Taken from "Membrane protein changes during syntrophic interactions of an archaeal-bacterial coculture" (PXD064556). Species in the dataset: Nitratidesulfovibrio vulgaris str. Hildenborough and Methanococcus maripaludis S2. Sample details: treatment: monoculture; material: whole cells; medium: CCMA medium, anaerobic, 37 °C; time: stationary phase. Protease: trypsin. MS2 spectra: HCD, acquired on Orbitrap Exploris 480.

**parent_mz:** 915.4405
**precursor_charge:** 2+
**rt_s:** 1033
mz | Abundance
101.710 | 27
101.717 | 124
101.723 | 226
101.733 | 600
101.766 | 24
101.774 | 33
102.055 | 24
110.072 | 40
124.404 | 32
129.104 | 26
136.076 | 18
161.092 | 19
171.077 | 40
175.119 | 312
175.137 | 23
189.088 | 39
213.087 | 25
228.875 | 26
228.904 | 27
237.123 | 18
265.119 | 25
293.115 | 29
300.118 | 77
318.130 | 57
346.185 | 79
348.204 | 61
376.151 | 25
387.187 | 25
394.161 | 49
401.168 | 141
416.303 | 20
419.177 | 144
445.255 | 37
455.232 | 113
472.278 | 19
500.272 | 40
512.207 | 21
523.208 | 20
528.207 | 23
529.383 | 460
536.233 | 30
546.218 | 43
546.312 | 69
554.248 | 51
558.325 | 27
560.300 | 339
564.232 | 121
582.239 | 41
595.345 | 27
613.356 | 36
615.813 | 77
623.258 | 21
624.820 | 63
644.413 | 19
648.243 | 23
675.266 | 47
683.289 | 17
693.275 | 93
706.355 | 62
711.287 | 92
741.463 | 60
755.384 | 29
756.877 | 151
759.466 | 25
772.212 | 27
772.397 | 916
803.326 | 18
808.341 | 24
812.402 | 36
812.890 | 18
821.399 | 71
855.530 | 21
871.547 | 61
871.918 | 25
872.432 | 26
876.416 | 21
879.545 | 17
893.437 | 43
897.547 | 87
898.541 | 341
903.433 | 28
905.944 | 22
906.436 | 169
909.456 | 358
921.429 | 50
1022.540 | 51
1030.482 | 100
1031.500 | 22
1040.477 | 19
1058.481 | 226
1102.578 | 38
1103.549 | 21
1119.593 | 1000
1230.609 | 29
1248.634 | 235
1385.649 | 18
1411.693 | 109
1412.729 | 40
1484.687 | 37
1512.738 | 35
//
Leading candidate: STETYEPIHPETVGNR
How sure: 99%
Modified residues: none | Intensity explained: 66% | Backbone bonds with an ion: 12 of 15 | Protein match: Putative (R)-citramalate synthase CimA (cimA, Q6LYH3) | Position in protein: 293-308 | Measured neutral mass: 1828.866 Da | Order taken from the database: P10-T12, G14-N15
Peak annotations:
mz,ion
102.06,Imm-E
110.07,Imm-H
136.08,Imm-Y
161.09,a2
171.08,b2-H2O
175.12,y1
189.09,b2
237.12,internal TY-CO
265.12,internal TY
293.12,internal YE
300.12,b3-H2O
318.13,b3
346.19,y3
348.20,internal PIH
376.15,internal ETY-H2O
387.19,internal ETVG
394.16,internal ETY
401.17,b4-H2O
419.18,b4
445.26,y4
455.23,y8 2+
523.21,internal ETYE
554.25,a5
560.30,y10 2+
564.23,b5-H2O
582.24,b5
615.81,y11-H2O 2+
624.82,y11 2+
683.29,a6
693.28,b6-H2O
706.36,y12 2+
711.29,b6
756.88,y13 2+
772.40,y7
808.34,b7
812.40,y14-H2O 2+
812.89,y14-NH3 2+
821.40,y14 2+
871.92,y15 2+
906.44,precursor-H2O 2+
909.46,y8
921.43,b8
1022.54,y9
1030.48,a9
1040.48,b9-H2O
1058.48,b9
1102.58,y10-NH3
1119.59,y10
1248.63,y11
1411.69,y12
1484.69,b13
1512.74,y13